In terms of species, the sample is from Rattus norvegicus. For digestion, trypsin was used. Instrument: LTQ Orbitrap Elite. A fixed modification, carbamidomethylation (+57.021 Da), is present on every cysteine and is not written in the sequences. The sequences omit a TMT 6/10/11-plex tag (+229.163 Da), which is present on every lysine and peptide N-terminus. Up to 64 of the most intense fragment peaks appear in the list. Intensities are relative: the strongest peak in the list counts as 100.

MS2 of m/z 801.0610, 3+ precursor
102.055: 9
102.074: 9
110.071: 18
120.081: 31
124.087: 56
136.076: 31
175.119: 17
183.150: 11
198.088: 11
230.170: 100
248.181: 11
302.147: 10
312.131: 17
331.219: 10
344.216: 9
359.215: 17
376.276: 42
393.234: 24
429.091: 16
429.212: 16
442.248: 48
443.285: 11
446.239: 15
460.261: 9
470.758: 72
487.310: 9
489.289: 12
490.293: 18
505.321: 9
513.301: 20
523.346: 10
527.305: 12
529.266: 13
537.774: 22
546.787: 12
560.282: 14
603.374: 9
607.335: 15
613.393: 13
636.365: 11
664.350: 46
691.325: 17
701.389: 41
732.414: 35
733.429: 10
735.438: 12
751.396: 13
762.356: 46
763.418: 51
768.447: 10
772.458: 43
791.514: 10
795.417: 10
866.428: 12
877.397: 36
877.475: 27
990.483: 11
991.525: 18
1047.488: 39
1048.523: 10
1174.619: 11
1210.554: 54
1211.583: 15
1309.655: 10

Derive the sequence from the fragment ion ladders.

The precursor is at m/z 801.0610, its charge is 3+, and its neutral mass is 2400.161 Da.

y-ion ladder, read starting at the C-terminus, from H2O plus a proton (19.018):
y1 175.119: +156.101 = R
y(n) 446.239: +271.120 = a gap that may be D + R (this step gives no order)
y(n) 560.282: +114.043 = N
y(n) 691.325: +131.043 = M
y(n) 762.356: +71.031 = A
y(n) 877.397: +115.041 = D
y(n) 990.483: +113.086 = L/I
y(n) 1047.488: +57.005 = G
y(n) 1210.554: +163.066 = Y
End of the y ladder to MH+: 1190.61 = a gap of unknown composition

Series: b; read from: N-terminus; start: a proton (1.007):
b1 359.215: +358.208 = E with the terminal +229.16
b2 460.261: +101.046 = T
b3 607.335: +147.074 = F
b4 664.350: +57.015 = G
b5 763.418: +99.068 = V
b6 877.475: +114.057 = N
b7 991.525: +114.050 = N

The complement of y 1210.554 lies 200.10 from b 991.525: a gap that may be A + E, or L/I + S, or T + V (this step gives no order)

That gives ETFGVNN[gap 200.10]YGLDAMN[gap 271.120]R; these steps do not settle the rest. L is written for L/I.

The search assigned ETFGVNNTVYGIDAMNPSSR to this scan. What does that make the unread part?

Gap 200.10 -> TV (200.116)
Gap 271.120 -> PSS (271.117)
Calculated mass 2400.158 Da; observed 2400.161 Da.

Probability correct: 99%
Fragment matches: 175.12 (y1), 446.24 (y4), 560.28 (y5), 691.33 (y6), 762.36 (y7), 877.40 (y8), 990.48 (y9), 1047.49 (y10), 1210.55 (y11), 359.22 (b1), 460.26 (b2), 607.34 (b3), 664.35 (b4), 763.42 (b5), 877.48 (b6), 991.53 (b7), 429.21 (y4-NH3), 442.25 (b2-H2O), 1174.62 (b9-NH3), 331.22 (a1), 102.06 (imm. E), 120.08 (imm. F), 136.08 (imm. Y), 230.17 (cleaved tag)